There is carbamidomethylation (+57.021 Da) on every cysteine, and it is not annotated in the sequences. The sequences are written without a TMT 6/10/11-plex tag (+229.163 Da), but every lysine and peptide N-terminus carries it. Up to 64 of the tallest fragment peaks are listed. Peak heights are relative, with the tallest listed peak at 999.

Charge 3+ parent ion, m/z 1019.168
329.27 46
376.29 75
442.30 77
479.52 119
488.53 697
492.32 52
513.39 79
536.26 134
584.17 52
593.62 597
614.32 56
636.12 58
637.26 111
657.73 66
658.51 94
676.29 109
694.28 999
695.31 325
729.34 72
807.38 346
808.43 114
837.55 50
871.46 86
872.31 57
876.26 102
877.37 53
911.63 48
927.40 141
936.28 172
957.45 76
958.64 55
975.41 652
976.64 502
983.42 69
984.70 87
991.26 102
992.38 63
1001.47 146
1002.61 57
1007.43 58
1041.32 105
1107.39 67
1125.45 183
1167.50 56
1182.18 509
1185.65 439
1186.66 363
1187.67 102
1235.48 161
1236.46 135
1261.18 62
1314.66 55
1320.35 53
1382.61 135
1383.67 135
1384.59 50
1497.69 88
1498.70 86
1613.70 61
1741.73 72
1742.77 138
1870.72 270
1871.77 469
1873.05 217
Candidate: VLATDFDDEFDDEEPLPAIGTCK, probability 0.99
Mods: only the fixed ones
Monoisotopic mass: 3054.4785 Da
Matched intensity: 67%
Bonds covered: 17 of 22
Source protein: Formin-binding protein 1 (FNBP1, Q96RU3)
Species: Homo sapiens
Observed mass: 3054.482 Da
Interpreted peaks: 329.27 is b(1), 376.29 is y(1), 442.30 is b(2), 488.53 is y(7)++, 513.39 is b(3), 536.26 is y(2), 593.62 is y(9)++, 614.32 is b(4), 637.26 is y(3), 657.73 is y(10)++, 676.29 is y(4)-H2O, 694.28 is y(4), 695.31 is y(4) M+1, 729.34 is b(5), 807.38 is y(5), 808.43 is y(5) M+1, 837.55 is y(13)++, 871.46 is b(13)++, 936.28 is b(14)++, 957.45 is y(7)-H2O, 958.64 is y(7)-H2O M+1, 975.41 is y(7) or y(15)++, 984.70 is b(15)++, 1041.32 is b(16)++, 1125.45 is b(18)++, 1185.65 is y(9), 1186.66 is y(9) M+1, 1235.48 is b(9), 1236.46 is b(9) M+1, 1314.66 is y(10), 1382.61 is b(10), 1383.67 is b(10) M+1, 1497.69 is b(11), 1498.70 is b(11) M+1, 1741.73 is b(13), 1870.72 is b(14)

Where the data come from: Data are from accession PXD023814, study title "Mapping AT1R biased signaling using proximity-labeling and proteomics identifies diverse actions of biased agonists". Sample species: Homo sapiens. Conditions of this sample: material: cells (streptavidin-enriched proximity-labeled proteins); genotype: doxycycline-inducible AT1R-APEX overexpression; extract: biotin-streptavidin enrichment; method: TMT multiplexed labeling, Orbitrap. The proteins underwent trypsin digestion. Fragmentation: CID. MS2 resolution: low (0.5 m/z tolerance).